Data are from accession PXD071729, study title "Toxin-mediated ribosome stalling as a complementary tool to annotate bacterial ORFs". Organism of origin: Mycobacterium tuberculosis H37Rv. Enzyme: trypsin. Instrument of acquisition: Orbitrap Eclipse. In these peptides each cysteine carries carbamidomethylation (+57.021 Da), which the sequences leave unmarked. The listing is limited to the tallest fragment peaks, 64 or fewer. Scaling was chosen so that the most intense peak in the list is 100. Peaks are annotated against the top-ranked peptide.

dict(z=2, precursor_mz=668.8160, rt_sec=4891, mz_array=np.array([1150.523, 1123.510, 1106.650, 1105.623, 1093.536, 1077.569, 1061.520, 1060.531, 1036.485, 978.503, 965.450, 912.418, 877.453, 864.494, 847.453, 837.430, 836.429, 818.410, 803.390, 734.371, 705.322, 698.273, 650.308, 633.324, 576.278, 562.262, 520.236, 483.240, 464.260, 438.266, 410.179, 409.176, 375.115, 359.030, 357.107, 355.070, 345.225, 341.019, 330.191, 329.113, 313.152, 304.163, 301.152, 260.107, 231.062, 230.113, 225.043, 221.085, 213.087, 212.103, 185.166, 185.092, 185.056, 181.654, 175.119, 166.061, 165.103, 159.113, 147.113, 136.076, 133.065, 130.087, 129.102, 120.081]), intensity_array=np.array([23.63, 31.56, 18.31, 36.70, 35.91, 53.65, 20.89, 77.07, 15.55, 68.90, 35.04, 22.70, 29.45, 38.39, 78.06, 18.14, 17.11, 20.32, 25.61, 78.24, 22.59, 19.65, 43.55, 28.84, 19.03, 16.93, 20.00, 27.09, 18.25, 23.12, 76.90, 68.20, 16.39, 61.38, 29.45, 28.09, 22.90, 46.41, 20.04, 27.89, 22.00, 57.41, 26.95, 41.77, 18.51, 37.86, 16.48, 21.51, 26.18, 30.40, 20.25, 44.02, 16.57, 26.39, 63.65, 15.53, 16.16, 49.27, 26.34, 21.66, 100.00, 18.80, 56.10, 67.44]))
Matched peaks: {"y(1)-H2O+": 129.102, "y(1)-NH3+": 130.087, "y(1)+": 147.113, "a(2)+": 159.113, "b(3)+": 301.152, "y(5)+": 576.278, "y(6)+": 705.322, "y(7)+": 818.410, "y(8)+": 965.450, "y(9)+": 1036.485, "y(10)+": 1150.523}
Likeliest peptide: SVNAM[Oxidation]LEAGWDK
Confidence: 90%
Close rivals: n/a
From protein: Broad-specificity linear acyl-CoA dehydrogenase FadE5 (fadE5, O53666)
Taxon: Mycobacterium tuberculosis
Precursor neutral mass: 1335.617 Da
Probable second peptide in the scan: DDSGLLTLTDER (2+, m/z 667.83): y(1)+ 175.119, b(2)+ 231.062, y(2)+ 304.163, b(4)+ 375.115, y(4)+ 520.236, y(5)+ 633.324, y(6)+ 734.371, y(7)+ 847.453